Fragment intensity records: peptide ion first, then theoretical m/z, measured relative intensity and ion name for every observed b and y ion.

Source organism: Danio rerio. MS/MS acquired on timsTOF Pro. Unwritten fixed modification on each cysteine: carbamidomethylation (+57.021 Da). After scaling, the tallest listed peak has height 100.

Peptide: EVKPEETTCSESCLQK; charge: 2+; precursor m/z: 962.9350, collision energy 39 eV
1568.657[41] y13|1290.552[16] b11|1161.509[17] b10|1074.477[14] b9|851.393[40] y7|813.399[30] b7|764.361[30] y6|712.351[54] b6|635.318[16] y5|583.309[64] b5
548.286[66] y4|454.266[44] b4|388.255[64] y3|357.213[61] b3|275.171[100] y2|229.118[59] b2

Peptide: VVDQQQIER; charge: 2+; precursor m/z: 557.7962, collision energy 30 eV
1015.517[26] y8|916.448[58] y7|801.421[46] y6|698.347[19] b6|673.363[100] y5|570.288[64] b5|545.304[75] y4|442.230[18] b4|417.246[12] y3|314.171[56] b3
304.162[65] y2|199.144[42] b2

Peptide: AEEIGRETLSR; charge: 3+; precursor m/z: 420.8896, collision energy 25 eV
999.511[8] b9|886.427[6] b8|818.448[3] y7|761.426[3] y6|656.336[7] b6|605.325[19] y5|595.312[80] y10 2+|530.791[100] y9 2+|476.283[30] y4|466.270[95] y8 2+
409.728[50] y7 2+|375.235[13] y3|330.130[3] b3|262.151[15] y2|175.119[13] y1

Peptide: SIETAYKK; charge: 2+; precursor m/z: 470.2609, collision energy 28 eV
852.483[4] y7|739.398[31] y6|610.356[100] y5|509.308[41] y4|502.251[14] b5|438.271[41] y3|431.214[11] b4|330.166[9] b3|275.208[18] y2

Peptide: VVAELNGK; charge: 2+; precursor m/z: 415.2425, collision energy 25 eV
730.409[8] y7|631.341[100] y6|560.304[15] y5|431.261[24] y4|399.224[3] b4|318.177[35] y3|270.181[5] b3|204.134[4] y2|199.144[3] b2

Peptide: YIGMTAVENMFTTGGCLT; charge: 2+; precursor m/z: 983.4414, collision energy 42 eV
1257.564[20] b11|1110.496[50] b10|979.455[73] b9|865.412[22] b8|856.387[52] y8|736.370[92] b7|709.319[50] y7|637.301[60] b6|608.271[100] y6|507.223[85] y5
393.180[17] y3|334.176[75] b3|277.155[60] b2

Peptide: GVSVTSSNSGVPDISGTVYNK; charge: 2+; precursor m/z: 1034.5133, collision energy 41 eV
1450.717[21] y14|1300.638[9] b14|1249.642[13] y12|1192.621[60] y11|1187.554[25] b13|1093.552[100] y10|996.500[21] y9|975.474[67] b11|881.473[9] y8|876.406[39] b10
819.384[32] b9|768.389[67] y7|732.352[34] b8|681.357[28] y6|624.335[18] y5|618.309[33] b7|531.277[31] b6|523.287[15] y4|444.245[43] b5|424.219[80] y3
343.198[91] b4|261.156[41] y2|244.129[64] b3

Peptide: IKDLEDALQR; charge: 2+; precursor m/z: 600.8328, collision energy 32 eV
1087.574[9] y9|959.479[100] y8|898.488[2] b8|844.452[44] y7|785.404[4] b7|731.368[34] y6|714.367[8] b6|602.326[30] y5|599.340[3] b5|487.299[27] y4
470.297[8] b4|416.262[5] y3|357.213[19] b3|303.178[2] y2|242.186[2] b2

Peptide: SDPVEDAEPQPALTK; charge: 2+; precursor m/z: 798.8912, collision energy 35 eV
1394.716[17] y13|1236.538[39] b12|1198.595[94] y11|1069.552[39] y10|954.525[63] y9|883.488[35] y8|843.337[74] b8|754.446[61] y7|714.294[80] b7|643.257[78] b6
529.334[100] y5|528.230[80] b5|432.282[98] y4|399.187[69] b4|361.245[17] y3|300.119[93] b3|248.160[65] y2

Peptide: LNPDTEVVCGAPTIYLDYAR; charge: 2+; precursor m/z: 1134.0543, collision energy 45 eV
1399.667[49] y12|1239.637[31] y11|1182.615[15] y10|1111.578[28] y9|1028.472[13] b9|913.478[15] y7|868.441[43] b8|800.394[97] y6|769.373[13] b7|670.304[57] b6
637.330[100] y5|524.246[29] y4|409.219[37] y3

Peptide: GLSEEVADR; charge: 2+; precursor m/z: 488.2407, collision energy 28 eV
805.369[100] y7|718.337[29] y6|686.336[23] b7|589.294[27] y5|516.230[14] b5|460.251[29] y4|361.183[50] y3

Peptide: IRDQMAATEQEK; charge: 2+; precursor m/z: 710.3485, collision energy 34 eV
1273.584[79] b11|1150.505[20] y10|1144.542[20] b10|1016.483[79] b9|907.419[97] y8|887.440[79] b8|786.393[39] b7|776.378[15] y7|715.356[61] b6|705.341[56] y6
644.318[77] b5|634.304[49] y5|533.257[48] y4|513.278[34] b4|404.214[100] y3|385.219[97] b3|276.155[41] y2|270.192[15] b2

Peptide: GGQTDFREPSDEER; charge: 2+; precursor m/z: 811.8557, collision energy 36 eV
1319.550[39] b12|1190.507[24] b11|1164.528[29] y9|1017.460[19] y8|891.396[36] b8|861.358[45] y7|762.353[84] b7|732.316[43] y6|635.263[11] y5|606.252[11] b6
548.231[27] y4|459.183[51] b5|433.204[27] y3|304.162[100] y2